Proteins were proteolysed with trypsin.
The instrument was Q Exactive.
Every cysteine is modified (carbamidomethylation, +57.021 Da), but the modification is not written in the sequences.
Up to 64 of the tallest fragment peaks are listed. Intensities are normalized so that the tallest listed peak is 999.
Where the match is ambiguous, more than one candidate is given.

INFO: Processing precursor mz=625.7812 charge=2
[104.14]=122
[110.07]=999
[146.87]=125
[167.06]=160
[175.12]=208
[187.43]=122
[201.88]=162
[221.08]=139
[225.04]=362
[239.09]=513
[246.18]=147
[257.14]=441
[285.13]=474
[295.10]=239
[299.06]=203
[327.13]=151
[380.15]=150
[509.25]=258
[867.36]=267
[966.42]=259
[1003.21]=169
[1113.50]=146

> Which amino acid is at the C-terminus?
Arginine (R).

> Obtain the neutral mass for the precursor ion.
With 1.00728 as the proton mass, (m/z − 1.00728) × 2 = 1249.548 Da.

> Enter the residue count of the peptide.
11 residues.

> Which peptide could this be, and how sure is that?
* HFVEGGDYGNR, 99%

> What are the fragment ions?
y(1)+ +R (175.12), y(4)+ +YGN (509.25), y(8)+ (867.36), y(9)+ +V (966.42), y(10)+ +F (1113.50), b(2)+ +HF (285.13), a(2)+ (257.14), immonium H (110.07)

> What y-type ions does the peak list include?
y1, y4, y8, y9 and y10.